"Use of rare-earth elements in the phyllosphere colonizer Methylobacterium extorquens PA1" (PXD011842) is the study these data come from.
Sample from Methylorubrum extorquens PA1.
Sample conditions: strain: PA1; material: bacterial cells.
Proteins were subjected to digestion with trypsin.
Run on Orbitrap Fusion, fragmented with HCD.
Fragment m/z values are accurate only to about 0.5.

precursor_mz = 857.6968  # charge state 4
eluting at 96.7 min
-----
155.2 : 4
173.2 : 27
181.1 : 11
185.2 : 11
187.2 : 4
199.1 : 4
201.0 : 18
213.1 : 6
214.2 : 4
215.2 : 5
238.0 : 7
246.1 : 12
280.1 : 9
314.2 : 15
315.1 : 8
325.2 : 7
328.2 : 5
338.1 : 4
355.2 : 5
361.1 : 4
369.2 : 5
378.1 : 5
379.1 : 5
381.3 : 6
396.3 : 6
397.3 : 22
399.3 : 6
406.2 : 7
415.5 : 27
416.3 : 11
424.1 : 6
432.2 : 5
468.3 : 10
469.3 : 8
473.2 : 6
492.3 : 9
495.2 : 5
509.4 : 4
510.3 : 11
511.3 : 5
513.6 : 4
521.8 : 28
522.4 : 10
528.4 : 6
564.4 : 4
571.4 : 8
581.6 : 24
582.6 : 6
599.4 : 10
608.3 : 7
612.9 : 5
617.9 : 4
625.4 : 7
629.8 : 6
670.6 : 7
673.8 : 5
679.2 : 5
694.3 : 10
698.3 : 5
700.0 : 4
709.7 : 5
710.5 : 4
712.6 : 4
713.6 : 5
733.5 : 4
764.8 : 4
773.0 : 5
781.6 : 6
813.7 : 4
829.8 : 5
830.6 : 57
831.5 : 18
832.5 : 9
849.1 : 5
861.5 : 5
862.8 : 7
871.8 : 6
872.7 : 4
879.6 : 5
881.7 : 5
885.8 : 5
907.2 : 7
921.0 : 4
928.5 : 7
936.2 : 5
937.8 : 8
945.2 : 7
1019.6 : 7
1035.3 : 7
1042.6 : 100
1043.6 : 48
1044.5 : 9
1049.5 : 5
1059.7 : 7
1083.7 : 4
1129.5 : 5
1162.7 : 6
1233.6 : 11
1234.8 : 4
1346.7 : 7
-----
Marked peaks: y2 (246.1); y3 (361.1); y3++ (181.1); y4 (432.2); y8 (830.6); y10 (1042.6); y10++ (521.8); b2 (201.0); b3 (314.2); b6 (599.4); b18++ (937.8); b4-H2O (397.3); b5-H2O (510.3); b7-H2O (694.3); a2 (173.2); y11++ or a6 (571.4); b25-H2O++ or b25-NH3++ (1233.6); y10 13C (1043.6)
What it could be:
- SILTLAISDVPHDDPSVIASGPTVPDPSTLADAR, 0.99
PTMs: none; Chemical formula: C149H243N39O53; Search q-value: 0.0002; Precursor neutral mass: 3426.758 Da; Order not fixed by the main ion series: S1-I2, T4-A6, I7-I18, A19-V24, P25-D26, P27-L30, A33-R34